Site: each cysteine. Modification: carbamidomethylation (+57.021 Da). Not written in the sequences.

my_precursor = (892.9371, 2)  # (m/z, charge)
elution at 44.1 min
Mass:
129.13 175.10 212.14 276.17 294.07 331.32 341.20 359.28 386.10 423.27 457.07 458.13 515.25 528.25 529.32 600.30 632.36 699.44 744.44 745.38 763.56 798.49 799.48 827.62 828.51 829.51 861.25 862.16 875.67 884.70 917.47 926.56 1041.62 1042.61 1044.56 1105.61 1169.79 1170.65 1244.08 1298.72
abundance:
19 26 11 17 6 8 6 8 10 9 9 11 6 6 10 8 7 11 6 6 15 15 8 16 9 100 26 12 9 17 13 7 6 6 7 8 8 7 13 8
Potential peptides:
1. M[Oxidation]KFEQDQVTM[Oxidation]LAGVR [confident]
Mods: oxidation on M1 and oxidation on M10 | Monoisotopic mass: 1783.8597 Da | Error: -0.0 ppm | Bonds covered: 7 of 14 | Species: Mycolicibacterium smegmatis | Residues the ladder does not order: M1-K2, E4-Q5, D6-V8, T9-M10, L11-A12, G13-V14
Marked peaks: y1 175.10 | b2 276.17 | y7 763.56 | b3 423.27 | y3 331.32 | y10 1105.61 | y5 515.25

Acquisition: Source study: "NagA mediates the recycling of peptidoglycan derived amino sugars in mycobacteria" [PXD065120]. The sample analysed here came from Mycolicibacterium smegmatis. Sample details: material: whole cells; medium: Middlebrook 7H9; time: mid-exponential phase (OD600 0.8); genotype: wild type. Digestion: trypsin. The measurements were made on Orbitrap Fusion. Fragments were measured at unit resolution, so match them within 0.5 m/z.